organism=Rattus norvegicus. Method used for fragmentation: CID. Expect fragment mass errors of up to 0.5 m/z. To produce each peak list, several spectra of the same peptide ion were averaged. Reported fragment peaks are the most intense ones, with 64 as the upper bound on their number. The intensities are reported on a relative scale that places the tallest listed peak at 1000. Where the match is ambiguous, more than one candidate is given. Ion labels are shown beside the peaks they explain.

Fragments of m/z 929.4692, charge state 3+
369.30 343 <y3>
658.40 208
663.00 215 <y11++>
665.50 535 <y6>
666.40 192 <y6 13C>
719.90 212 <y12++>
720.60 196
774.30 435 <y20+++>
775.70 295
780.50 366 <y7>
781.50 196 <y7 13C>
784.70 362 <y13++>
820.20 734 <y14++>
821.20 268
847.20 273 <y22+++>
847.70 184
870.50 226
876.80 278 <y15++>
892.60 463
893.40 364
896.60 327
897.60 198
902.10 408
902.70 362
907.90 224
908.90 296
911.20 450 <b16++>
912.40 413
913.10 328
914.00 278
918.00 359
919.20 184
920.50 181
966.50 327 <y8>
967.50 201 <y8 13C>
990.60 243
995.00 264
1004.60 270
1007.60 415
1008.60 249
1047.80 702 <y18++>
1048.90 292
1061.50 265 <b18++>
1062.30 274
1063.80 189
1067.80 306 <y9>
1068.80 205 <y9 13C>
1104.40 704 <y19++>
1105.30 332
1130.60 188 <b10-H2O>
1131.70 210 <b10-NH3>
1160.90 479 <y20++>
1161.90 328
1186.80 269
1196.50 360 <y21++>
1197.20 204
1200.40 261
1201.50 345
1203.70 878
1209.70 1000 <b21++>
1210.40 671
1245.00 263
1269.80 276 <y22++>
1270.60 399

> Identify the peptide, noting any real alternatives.
* TFM(ox)ALLDNLLAENRTTWDPAQPPR, 99%

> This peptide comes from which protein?
Cytochrome P450 2D1 (Cyp2d1, P10633), residues 249 to 272.